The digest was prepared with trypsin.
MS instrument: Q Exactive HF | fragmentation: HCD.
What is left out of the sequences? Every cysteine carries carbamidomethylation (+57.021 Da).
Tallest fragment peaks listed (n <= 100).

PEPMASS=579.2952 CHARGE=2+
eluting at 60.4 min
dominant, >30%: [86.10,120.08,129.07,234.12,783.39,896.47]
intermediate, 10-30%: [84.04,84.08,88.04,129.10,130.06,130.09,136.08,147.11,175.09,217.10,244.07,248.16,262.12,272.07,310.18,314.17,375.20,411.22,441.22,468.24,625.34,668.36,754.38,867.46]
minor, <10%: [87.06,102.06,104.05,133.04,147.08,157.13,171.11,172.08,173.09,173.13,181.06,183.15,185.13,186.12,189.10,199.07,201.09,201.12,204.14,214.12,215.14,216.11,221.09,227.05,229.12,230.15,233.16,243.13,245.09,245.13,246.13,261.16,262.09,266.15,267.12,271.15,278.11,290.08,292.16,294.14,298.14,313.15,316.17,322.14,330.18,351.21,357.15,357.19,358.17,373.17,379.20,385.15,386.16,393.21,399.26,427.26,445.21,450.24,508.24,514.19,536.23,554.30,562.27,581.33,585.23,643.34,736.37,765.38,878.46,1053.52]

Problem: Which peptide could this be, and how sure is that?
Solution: NFIDSIGYTK
Est. probability: 0.99
Other candidates: none found

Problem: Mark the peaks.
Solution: 84.08 [imm. K-17]; 86.10 [imm. L/I]; 87.06 [a1]; 88.04 [imm. D]; 120.08 [imm. F]; 129.10 [y1-18]; 130.09 [y1-17]; 136.08 [imm. Y]; 147.11 [y1]; 171.11 [internal IG]; 173.13 [internal SI-28]; 201.12 [internal SI]; 221.09 [internal GY]; 229.12 [internal ID]; 230.15 [y2-18]; 233.16 [internal FI-28]; 234.12 [a2]; 245.09 [b2-17]; 248.16 [y2]; 261.16 [internal FI]; 262.12 [b2]; 322.14 [internal GYT]; 357.19 [b3-18]; 358.17 [b3-17]; 373.17 [internal DSIG]; 375.20 [b3]; 393.21 [y3-18]; 411.22 [y3]; 450.24 [y4-18]; 468.24 [y4]; 581.33 [y5]; 668.36 [y6]; 765.38 [y7-18]; 783.39 [y7]; 878.46 [y8-18]; 896.47 [y8]